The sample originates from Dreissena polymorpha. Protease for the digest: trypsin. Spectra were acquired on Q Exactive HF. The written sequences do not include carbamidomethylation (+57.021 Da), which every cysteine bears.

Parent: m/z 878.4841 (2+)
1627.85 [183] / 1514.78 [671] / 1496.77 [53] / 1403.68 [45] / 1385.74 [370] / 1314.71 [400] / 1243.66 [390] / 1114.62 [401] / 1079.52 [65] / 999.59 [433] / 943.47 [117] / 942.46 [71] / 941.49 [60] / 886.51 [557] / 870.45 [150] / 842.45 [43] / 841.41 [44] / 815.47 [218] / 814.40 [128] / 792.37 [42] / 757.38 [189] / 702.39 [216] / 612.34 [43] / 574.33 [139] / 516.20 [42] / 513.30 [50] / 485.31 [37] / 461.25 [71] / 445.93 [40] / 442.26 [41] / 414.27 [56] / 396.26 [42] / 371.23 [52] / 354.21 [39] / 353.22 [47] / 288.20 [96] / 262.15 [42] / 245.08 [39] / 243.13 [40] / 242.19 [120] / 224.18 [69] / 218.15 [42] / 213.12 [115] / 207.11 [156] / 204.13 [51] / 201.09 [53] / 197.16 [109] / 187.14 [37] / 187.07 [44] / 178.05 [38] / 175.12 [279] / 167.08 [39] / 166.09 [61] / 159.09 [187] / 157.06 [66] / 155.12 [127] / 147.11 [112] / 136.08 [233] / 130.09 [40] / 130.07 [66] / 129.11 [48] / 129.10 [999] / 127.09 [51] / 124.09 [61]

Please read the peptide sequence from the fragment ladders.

Charge 2+ and m/z 878.4841 put the neutral mass of the precursor at 1754.954 Da.

The y series is read from the C-terminus and starts from water plus a proton (19.018):
y1 175.12: +156.10 = R
y2 262.15: +87.03 = S
y4 461.25: +199.10 = perhaps A + Q (order unknown)
y5 574.33: +113.08 = L/I
y6 702.39: +128.06 = Q
y7 815.47: +113.08 = L/I
y8 886.51: +71.04 = A
y9 999.59: +113.08 = L/I
y10 1114.62: +115.03 = D
y11 1243.66: +129.04 = E
y12 1314.71: +71.05 = A
y13 1385.74: +71.03 = A
y14 1514.78: +129.04 = E
y15 1627.85: +113.07 = L/I
Subtracting the last y ion from MH+: 128.11 = K

b-ion ladder, read starting at the N-terminus, from a single proton (1.007):
b2 242.19: +241.18 = perhaps K + L/I (order unknown)
b3 371.23: +129.04 = E
b4 442.26: +71.03 = A
b5 513.30: +71.04 = A
b7 757.38: +244.08 = perhaps D + E, or M(+15.99) + P (order unknown)
b8 870.45: +113.07 = L/I
b9 941.49: +71.04 = A

Partial sequence: KLEAAEDLALQL[199.10 Da]SR. Read L as L or I.

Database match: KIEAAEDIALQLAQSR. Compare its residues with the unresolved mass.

- AQ: calculated 199.096, observed 199.10
Peptide mass: 1754.953 Da (calculated).

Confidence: almost certain
Marked peaks:
y1 175.12
y2 262.15
y4 461.25
y5 574.33
y6 702.39
y7 815.47
y8 886.51
y9 999.59
y10 1114.62
y11 1243.66
y12 1314.71
y13 1385.74
y14 1514.78
y15 1627.85
b2 242.19
b3 371.23
b4 442.26
b5 513.30
b7 757.38
b8 870.45
b9 941.49
y14-H2O 1496.77
b2-H2O 224.18
b3-H2O 353.22
b3-NH3 354.21
a4 414.27
a5 485.31
int EA 201.09
int IE 243.13
int ED 245.08
imm R 129.11